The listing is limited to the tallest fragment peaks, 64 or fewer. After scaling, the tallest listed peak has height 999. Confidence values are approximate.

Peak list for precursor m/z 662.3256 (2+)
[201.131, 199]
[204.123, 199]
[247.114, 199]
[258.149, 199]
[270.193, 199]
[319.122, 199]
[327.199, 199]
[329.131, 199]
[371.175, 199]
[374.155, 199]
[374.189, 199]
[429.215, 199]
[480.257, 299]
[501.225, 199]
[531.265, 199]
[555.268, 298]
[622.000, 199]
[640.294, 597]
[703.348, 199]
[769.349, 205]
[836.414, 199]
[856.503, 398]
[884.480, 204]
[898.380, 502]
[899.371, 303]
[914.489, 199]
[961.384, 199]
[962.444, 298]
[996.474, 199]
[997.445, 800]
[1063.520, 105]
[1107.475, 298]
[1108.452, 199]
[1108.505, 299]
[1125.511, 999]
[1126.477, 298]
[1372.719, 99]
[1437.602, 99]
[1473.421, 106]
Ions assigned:
480.257	y3 +WFK
640.294	y4 +C[Carbamidomethyl]
769.349	y5 +E
898.380	y6 +E
997.445	y7 +V
1125.511	y8 +Q
327.199	b3 +VVQ
1107.475	y8-H2O
Ranked matches:
1) VVQVEEC[Carbamidomethyl]WFK [very strong, 99%]
Modified residues: carbamidomethylation on C7 | Monoisotopic mass: 1322.6329 Da | Precursor error: +2.8 ppm | Bond coverage: 6 of 9 | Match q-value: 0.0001 | Neutral mass: 1322.637 Da | Order taken from the database: W8-K10

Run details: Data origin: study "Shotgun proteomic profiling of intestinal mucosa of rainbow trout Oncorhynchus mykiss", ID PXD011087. Organism of origin: Oncorhynchus mykiss. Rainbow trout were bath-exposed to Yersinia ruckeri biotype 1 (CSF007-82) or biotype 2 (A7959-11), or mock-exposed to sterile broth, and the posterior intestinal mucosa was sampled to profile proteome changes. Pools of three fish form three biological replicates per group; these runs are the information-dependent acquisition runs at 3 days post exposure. Recorded for this sample: material: posterior intestinal mucosa; treatment: Yersinia ruckeri biotype 1 (CSF007-82) bath exposure; time: 3 days post exposure; extract: FASP tryptic digest. The proteins were cleaved with trypsin. Which instrument? TripleTOF 5600.